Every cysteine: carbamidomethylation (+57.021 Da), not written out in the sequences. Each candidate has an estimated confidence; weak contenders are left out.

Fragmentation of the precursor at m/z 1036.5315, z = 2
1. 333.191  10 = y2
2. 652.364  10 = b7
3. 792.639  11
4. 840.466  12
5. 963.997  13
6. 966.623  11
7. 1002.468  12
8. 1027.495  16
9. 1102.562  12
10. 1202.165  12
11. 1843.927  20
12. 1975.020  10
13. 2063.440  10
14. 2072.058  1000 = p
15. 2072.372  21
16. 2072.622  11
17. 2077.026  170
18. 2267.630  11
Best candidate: VGAPVEVTHNFQVDFVWK
Posterior probability: 55%

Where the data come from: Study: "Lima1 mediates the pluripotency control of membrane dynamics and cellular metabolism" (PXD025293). Sample from Mus musculus. Experimental condition: treatment: proximity-dependent biotinylation of Lima1 interactors; extract: anti-biotin antibody enrichment of biotinylated peptides. Proteins were proteolysed with trypsin. Instrument for these spectra: timsTOF Pro. The peak lists were processed by MaxQuant, which moves fragments of known charge to their 1+ m/z.